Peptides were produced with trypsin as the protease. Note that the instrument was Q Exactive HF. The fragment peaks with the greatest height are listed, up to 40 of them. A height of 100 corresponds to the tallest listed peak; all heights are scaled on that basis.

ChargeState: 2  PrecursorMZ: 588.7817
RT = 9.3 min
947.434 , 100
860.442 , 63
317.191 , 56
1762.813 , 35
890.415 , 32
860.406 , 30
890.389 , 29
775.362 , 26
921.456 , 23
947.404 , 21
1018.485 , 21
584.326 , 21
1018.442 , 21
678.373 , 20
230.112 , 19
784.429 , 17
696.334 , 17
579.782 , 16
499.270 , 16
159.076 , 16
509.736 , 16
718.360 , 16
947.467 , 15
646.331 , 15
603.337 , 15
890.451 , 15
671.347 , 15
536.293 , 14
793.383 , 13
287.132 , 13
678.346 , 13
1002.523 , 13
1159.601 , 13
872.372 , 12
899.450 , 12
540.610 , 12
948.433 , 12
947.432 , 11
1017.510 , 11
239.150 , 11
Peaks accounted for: 603.337 [y5+] | 718.360 [y6+] | 890.415 [y8+] | 947.432 [y9+] | 1018.485 [y10+] | 509.736 [y10++] | 159.076 [b2+] | 230.112 [b3+] | 287.132 [b4+] | 948.433 [y9+ 13C]
Sequence: TGAGDGDDEVLK (confidence 90%)
Calculated mass: 1175.5306 Da
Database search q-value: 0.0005
Residues whose order the peaks leave open: T1-G2, D5-G6, D8-K12